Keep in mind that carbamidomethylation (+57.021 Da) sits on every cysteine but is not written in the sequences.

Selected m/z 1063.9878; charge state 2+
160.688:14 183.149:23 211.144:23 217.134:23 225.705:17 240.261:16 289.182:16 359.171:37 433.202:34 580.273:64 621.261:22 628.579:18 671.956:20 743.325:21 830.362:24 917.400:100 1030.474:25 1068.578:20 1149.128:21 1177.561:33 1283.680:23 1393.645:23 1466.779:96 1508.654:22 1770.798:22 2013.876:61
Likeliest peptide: IPFNFDSEFISSYFGNDK
Probability correct: 99%
Also possible: none close
Modified residues: none; Theoretical neutral mass: 2125.9633 Da; Precursor error: -1.1 ppm; Backbone bonds with an ion: 11 of 17; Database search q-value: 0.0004; Source protein: EF-hand domain-containing protein (NEMVEDRAFT_v1g184535, A7S1I1); Taxon: Nematostella vectensis; Observed mass: 2125.961 Da; Order taken from the database: F3-F5, S7-E8, G15-K18
Ion assignments: 183.149: a(2), 211.144: b(2), 359.171: PFN internal, 433.202: y(4), 580.273: y(5), 743.325: y(6), 830.362: y(7), 917.400: y(8), 1030.474: y(9), 1177.561: y(10), 1393.645: y(12), 1508.654: y(13), 2013.876: y(17)

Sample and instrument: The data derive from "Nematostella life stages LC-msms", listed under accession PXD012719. The sample was sourced from Nematostella vectensis. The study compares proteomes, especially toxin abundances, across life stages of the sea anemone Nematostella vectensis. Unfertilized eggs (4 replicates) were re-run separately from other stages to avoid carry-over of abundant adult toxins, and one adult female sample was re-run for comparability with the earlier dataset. Proteolysis: trypsin. For these measurements the instrument was Q Exactive. Fragment m/z values are singly charged equivalents where a charge could be assigned, and as recorded otherwise.